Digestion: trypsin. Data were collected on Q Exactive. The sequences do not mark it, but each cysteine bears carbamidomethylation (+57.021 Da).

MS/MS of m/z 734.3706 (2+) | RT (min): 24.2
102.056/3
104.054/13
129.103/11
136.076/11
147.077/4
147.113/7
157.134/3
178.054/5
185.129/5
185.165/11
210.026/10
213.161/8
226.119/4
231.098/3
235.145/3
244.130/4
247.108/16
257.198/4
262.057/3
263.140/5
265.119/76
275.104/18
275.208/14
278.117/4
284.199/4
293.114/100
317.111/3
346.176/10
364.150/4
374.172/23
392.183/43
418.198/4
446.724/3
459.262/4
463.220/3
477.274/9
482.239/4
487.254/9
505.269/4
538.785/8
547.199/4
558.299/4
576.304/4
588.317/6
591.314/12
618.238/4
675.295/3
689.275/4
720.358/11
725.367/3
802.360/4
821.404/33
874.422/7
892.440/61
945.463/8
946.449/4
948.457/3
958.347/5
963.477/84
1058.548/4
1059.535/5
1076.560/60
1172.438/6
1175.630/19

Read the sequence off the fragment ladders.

Precursor (2+) at m/z 734.3706: neutral mass 1466.727 Da.

Starting from water plus a proton (19.018), the y series reads from the C-terminus:
y1 147.113: +128.095 = K
y2 275.208: +128.095 = K
y? 591.314: +316.106 = a stretch that the mass alone does not identify
y? 720.358: +129.044 = E
y? 821.404: +101.046 = T
y? 892.440: +71.036 = A
y? 963.477: +71.037 = A
y? 1076.560: +113.083 = L/I
y? 1175.630: +99.070 = V
Last y ion to MH+: 292.10 = tentatively E + Y, order unknown

Start at 1.007 (a proton) and follow the b series from the N-terminus:
b2 293.114: +292.107 = tentatively E + Y, order unknown
b3 392.183: +99.069 = V
b4 505.269: +113.086 = L/I
b5 576.304: +71.035 = A

These singly charged ions give only part of the sequence: (292.107 Da)VLAATE(316.106 Da)KK. I and L are not distinguished.

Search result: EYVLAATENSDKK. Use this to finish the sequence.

The gap of 292.107 is EY, calculated 292.106.
The gap of 316.106 is NSD, calculated 316.102.
Peptide mass: 1466.725 Da (calculated).

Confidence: high
Peak labels:
m/z 147.113: y1
m/z 275.208: y2
m/z 591.314: y5
m/z 720.358: y6
m/z 821.404: y7
m/z 892.440: y8
m/z 446.724: y8²⁺
m/z 963.477: y9
m/z 482.239: y9²⁺
m/z 1076.560: y10
m/z 538.785: y10²⁺
m/z 1175.630: y11
m/z 588.317: y11²⁺
m/z 293.114: b2
m/z 392.183: b3
m/z 505.269: b4
m/z 576.304: b5
m/z 129.103: y1-H2O
m/z 257.198: y2-H2O
m/z 459.262: y4-H2O
m/z 874.422: y8-H2O
m/z 945.463: y9-H2O
m/z 946.449: y9-NH3
m/z 1058.548: y10-H2O
m/z 1059.535: y10-NH3
m/z 275.104: b2-H2O
m/z 374.172: b3-H2O
m/z 487.254: b4-H2O
m/z 558.299: b5-H2O
m/z 102.056: a1
m/z 265.119: a2
m/z 477.274: a4
m/z 725.367: parent-H2O²⁺
m/z 157.134: internal LA-CO
m/z 185.129: internal LA
m/z 185.165: internal VL-CO
m/z 213.161: internal VL
m/z 231.098: internal TE
m/z 235.145: internal YV-CO
m/z 244.130: internal DK
m/z 263.140: internal YV
m/z 284.199: internal VLA
m/z 317.111: internal NSD
m/z 136.076: Y immonium